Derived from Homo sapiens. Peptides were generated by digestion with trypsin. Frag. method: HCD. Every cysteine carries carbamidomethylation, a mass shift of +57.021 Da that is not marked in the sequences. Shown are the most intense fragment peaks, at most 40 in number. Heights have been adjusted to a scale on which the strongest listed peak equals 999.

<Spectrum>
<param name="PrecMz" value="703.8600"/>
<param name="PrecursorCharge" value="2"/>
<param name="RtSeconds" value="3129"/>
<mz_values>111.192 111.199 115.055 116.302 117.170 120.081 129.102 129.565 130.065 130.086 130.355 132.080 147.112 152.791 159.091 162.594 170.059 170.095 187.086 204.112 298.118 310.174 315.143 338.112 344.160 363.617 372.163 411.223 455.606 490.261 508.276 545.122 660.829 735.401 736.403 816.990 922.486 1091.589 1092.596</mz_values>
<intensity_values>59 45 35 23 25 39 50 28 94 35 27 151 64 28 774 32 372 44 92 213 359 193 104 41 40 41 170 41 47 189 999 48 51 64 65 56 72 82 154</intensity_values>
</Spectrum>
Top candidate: WQGLWNIPTYK isolated at M+1
Reliability: 90%
Formula: C69H96N16O16
From protein: Phosphatidylserine synthase 2 (PTDSS2, Q9BVG9)
Protein positions: 275-285
Species: Homo sapiens
Neutral mass: 1405.705 Da (M+1 peak)
Order not fixed by the main ion series: W1-Q2, L4-W5, N6-I7
Ions assigned:
m/z 129.102: y1-H2O
m/z 130.086: y1-NH3
m/z 147.112: y1
m/z 159.091: imm W
m/z 298.118: b2-NH3
m/z 310.174: y2
m/z 315.143: b2
m/z 372.163: b3
m/z 411.223: y3
m/z 490.261: y4-H2O
m/z 508.276: y4
m/z 735.401: y6
m/z 736.403: y6 M+1
m/z 1091.589: y9
m/z 1092.596: y9 M+1